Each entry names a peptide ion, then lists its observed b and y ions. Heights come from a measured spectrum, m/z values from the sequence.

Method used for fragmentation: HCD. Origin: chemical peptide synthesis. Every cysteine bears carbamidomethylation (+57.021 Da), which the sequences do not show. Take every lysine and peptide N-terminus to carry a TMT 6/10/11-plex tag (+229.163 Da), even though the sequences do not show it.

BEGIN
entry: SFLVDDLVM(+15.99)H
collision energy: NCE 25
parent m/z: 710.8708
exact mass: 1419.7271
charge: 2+
n	M/Z	height	Ion
1	156.077	100.0	y1
2	303.112	77.0	y2
3	1118.630	45.0	b8
4	906.477	43.0	b6
5	1019.561	33.0	b7
6	1265.665	26.0	b9
7	791.450	23.0	b5
8	515.265	16.0	y4
9	630.292	15.0	y5
10	402.181	14.0	y3
11	464.271	14.0	b2
12	676.423	13.0	b4
13	577.355	8.0	b3
14	745.319	5.0	y6
15	317.202	4.0	b1
END

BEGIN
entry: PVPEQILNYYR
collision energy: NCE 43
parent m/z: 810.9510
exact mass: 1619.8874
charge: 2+
n	M/Z	height	Ion
1	426.291	100.0	b2
2	175.119	69.0	y1
3	780.445	44.0	b5
4	652.387	25.0	b4
5	1195.611	20.0	y9
6	327.223	14.0	b1
7	338.182	12.0	y2
8	501.246	11.0	y3
9	893.529	10.0	b6
10	969.515	10.0	y7
11	615.289	9.0	y4
12	728.373	7.0	y5
13	841.457	6.0	y6
14	1006.613	3.0	b7
15	1098.558	2.0	y8
16	1120.656	2.0	b8
17	1294.679	2.0	y10
END

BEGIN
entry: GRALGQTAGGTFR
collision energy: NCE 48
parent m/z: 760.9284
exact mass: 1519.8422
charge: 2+
n	M/Z	height	Ion
1	175.119	100.0	y1
2	457.274	10.0	b7^2
3	287.192	9.0	b1
4	322.187	9.0	y2
5	521.304	9.0	b9^2
6	684.435	9.0	b5
7	549.815	8.0	b10^2
8	537.278	7.0	y5
9	608.315	6.0	y6
10	406.751	5.0	b6^2
11	492.793	5.0	b8^2
12	894.443	5.0	y9
13	1007.527	5.0	y10
14	1078.564	5.0	y11
15	423.235	4.0	y3
16	709.363	4.0	y7
17	480.257	3.0	y4
18	514.330	3.0	b3
19	600.338	3.0	b11^2
20	419.214	2.0	y8^2
21	812.494	2.0	b6
22	913.542	2.0	b7
END

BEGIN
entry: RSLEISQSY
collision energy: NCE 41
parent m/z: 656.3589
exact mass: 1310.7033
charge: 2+
n	M/Z	height	Ion
1	358.219	100.0	b4^2
2	715.430	93.0	b4
3	182.081	59.0	y1
4	458.277	28.0	b6^2
5	915.546	26.0	b6
6	522.306	22.0	b7^2
7	269.113	21.0	y2
8	414.761	18.0	b5^2
9	828.514	15.0	b5
10	386.271	12.0	b1
11	586.387	12.0	b3
12	1043.605	9.0	b7
13	565.822	6.0	b8^2
14	473.303	5.0	b2
END

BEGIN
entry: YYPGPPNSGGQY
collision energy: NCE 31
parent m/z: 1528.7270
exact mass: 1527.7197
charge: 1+
n	M/Z	height	Ion
1	819.363	100.0	y8
2	973.437	99.0	y10
3	556.297	57.0	b2
4	710.371	33.0	b4
5	1136.501	31.0	y11
6	393.234	29.0	b1
7	876.385	15.0	y9
8	722.310	13.0	y7
9	1018.520	11.0	b7
10	1347.653	8.0	b11
11	653.350	7.0	b3
12	1105.552	7.0	b8
13	1162.573	5.0	b9
14	1219.594	5.0	b10
15	807.424	4.0	b5
16	511.215	2.0	y5
17	310.140	1.0	y2
END

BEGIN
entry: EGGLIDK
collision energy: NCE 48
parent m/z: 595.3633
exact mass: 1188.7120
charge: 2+
n	M/Z	height	Ion
1	376.276	100.0	y1
2	473.256	76.0	b3
3	586.340	56.0	b4
4	359.213	49.0	b1
5	491.303	30.0	y2
6	416.234	20.0	b2
7	814.451	20.0	b6
8	604.387	13.0	y3
9	699.424	11.0	b5
10	831.514	9.0	y6
11	717.471	4.0	y4
12	774.492	4.0	y5
END

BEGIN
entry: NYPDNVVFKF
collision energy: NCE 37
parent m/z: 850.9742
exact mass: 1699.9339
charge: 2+
n	M/Z	height	Ion
1	344.213	100.0	b1
2	507.276	73.0	b2
3	670.413	60.0	y3
4	1194.672	54.0	y8
5	719.356	49.0	b4
6	769.481	43.0	y4
7	833.399	40.0	b5
8	523.344	39.0	y2
9	932.468	39.0	b6
10	982.592	31.0	y6
11	1031.536	28.0	b7
12	768.435	22.0	b9^2
13	1178.604	14.0	b8
14	868.549	12.0	y5
15	1357.735	12.0	y9
16	1097.619	7.0	y7
17	604.329	2.0	b3
18	679.371	2.0	y9^2
END

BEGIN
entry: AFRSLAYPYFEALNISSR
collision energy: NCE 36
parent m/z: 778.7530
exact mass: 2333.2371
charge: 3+
n	M/Z	height	Ion
1	1036.542	100.0	y9
2	1296.658	90.0	y11
3	787.914	84.0	b11^2
4	760.431	82.0	y7
5	519.800	76.0	b7^2
6	823.432	73.0	b12^2
7	649.858	72.0	b9^2
8	889.474	72.0	y8
9	568.327	71.0	b8^2
10	1038.593	57.0	b7
11	1199.605	54.0	y10
12	723.393	45.0	b10^2
13	689.394	39.0	y6
14	438.269	38.0	b6^2
15	576.310	36.0	y5
16	936.996	32.0	b14^2
17	175.119	31.0	y1
18	875.530	30.0	b6
19	879.974	24.0	b13^2
20	1298.709	20.0	b9
21	349.183	17.0	y3
22	302.692	16.0	b3^2
23	462.267	15.0	y4
24	648.833	12.0	y11^2
25	1080.570	12.0	b17^2
26	346.208	11.0	b4^2
27	1459.722	10.0	y12
28	402.750	9.0	b5^2
29	262.151	7.0	y2
30	301.207	7.0	b1
31	804.493	6.0	b5
32	1017.526	6.0	y17^2
33	1037.054	6.0	b16^2
34	1530.759	6.0	y13
35	1574.820	4.0	b11
36	1730.875	4.0	y15
37	445.241	3.0	y8^2
38	448.276	3.0	b2
39	691.409	3.0	b4
40	1643.843	3.0	y14
41	1645.858	3.0	b12
42	518.775	2.0	y9^2
43	604.377	2.0	b3
44	943.992	2.0	y16^2
45	1445.778	2.0	b10
END

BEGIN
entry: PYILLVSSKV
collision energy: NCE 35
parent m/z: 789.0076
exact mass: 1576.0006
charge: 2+
n	M/Z	height	Ion
1	716.454	100.0	b4
2	603.370	91.0	b3
3	490.286	89.0	b2
4	649.408	86.0	y4
5	829.539	77.0	b5
6	748.477	66.0	y5
7	861.561	66.0	y6
8	974.645	65.0	y7
9	928.607	58.0	b6
10	730.468	41.0	b9^2
11	1087.729	28.0	y8
12	562.376	26.0	y3
13	475.344	18.0	y2
14	1015.639	15.0	b7
15	1250.792	5.0	y9
END

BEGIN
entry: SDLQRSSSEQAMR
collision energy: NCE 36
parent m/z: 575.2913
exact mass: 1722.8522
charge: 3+
n	M/Z	height	Ion
1	646.822	100.0	y11^2
2	432.229	89.0	b2
3	709.857	57.0	b11^2
4	674.339	55.0	b10^2
5	175.119	49.0	y1
6	610.309	41.0	b9^2
7	545.313	34.0	b3
8	895.394	28.0	y8
9	775.378	25.0	b12^2
10	415.240	23.0	b5^2
11	505.255	23.0	y4
12	808.362	18.0	y7
13	673.372	16.0	b4
14	721.330	15.0	y6
15	634.298	11.0	y5
16	377.197	9.0	y3
17	545.788	8.0	b8^2
18	306.159	6.0	y2
19	317.202	4.0	b1
20	526.251	4.0	y9^2
21	704.336	4.0	y12^2
22	458.756	3.0	b6^2
23	502.272	3.0	b7^2
24	590.280	3.0	y10^2
END

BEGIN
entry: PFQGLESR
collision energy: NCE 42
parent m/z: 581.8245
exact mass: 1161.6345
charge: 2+
n	M/Z	height	Ion
1	262.151	100.0	y2
2	659.371	48.0	b4
3	175.119	46.0	y1
4	772.456	20.0	b5
5	474.291	19.0	b2
6	602.350	19.0	b3
7	901.498	15.0	b6
8	561.299	13.0	y5
9	836.426	9.0	y7
10	689.358	6.0	y6
11	391.194	4.0	y3
12	504.278	3.0	y4
13	327.223	2.0	b1
END

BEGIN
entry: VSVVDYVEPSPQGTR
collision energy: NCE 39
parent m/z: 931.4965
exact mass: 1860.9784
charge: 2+
n	M/Z	height	Ion
1	742.384	100.0	y7
2	729.434	99.0	b5
3	1133.559	69.0	y10
4	416.271	67.0	b2
5	329.239	65.0	b1
6	515.339	50.0	b3
7	892.498	38.0	b6
8	175.119	34.0	y1
9	1120.609	26.0	b8
10	1533.754	24.0	y14
11	614.407	23.0	b4
12	991.566	23.0	b7
13	1248.585	22.0	y11
14	1347.654	19.0	y12
15	558.299	18.0	y5
16	871.427	14.0	y8
17	970.495	14.0	y9
18	333.188	11.0	y3
19	1446.722	8.0	y13
20	276.167	4.0	y2
21	1304.694	4.0	b10
END